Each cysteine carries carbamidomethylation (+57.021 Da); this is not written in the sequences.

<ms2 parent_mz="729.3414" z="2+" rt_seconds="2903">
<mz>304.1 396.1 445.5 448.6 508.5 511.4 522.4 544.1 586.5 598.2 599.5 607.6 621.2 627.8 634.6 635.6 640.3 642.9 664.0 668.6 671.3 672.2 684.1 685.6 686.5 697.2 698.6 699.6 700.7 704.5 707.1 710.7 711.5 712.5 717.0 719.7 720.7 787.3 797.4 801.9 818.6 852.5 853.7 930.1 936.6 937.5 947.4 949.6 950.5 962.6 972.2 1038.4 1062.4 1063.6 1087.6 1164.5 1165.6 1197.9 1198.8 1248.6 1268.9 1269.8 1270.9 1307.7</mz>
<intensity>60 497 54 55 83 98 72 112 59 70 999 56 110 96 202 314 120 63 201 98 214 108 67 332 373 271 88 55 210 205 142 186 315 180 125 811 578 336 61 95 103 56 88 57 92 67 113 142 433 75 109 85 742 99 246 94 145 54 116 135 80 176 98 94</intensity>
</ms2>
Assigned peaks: 396.1 = y3 +WGK(+6), 511.4 = y4 +D, 640.3 = y5 +E, 787.3 = y6 +F, 950.5 = y7 +Y, 1087.6 = y8 +H, 508.5 = b4, 671.3 = b5 +Y, 947.4 = b7 +FE, 1062.4 = b8 +D, 1248.6 = b9 +W, 672.2 = b5+i
Suggested sequence: IEQHYFEDWGK(+6)
Estimated confidence: almost certain, 99%
PTMs: a heavy SILAC label on K11; Molecular formula: C62[13C]6H90N16O20; Monoisotopic mass: 1456.6719 Da; Precursor error: -2.5 ppm; Backbone bonds with an ion: 7 of 10; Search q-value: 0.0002; Species: Mus musculus; Observed mass: 1456.668 Da; Residues the ladder does not order: I1-Q3, G10-K11

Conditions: The sample originates from Mus musculus. Experimental condition: strain: TtT/GF; material: cultured cells; silac mix: vehicle (light) and TGFβ (heavy); fraction: fraction 4. Enzymatic digestion was performed using trypsin. The experiment used LTQ Orbitrap as its mass spectrometer. Fragment masses are of low resolution, good to about 0.5 m/z.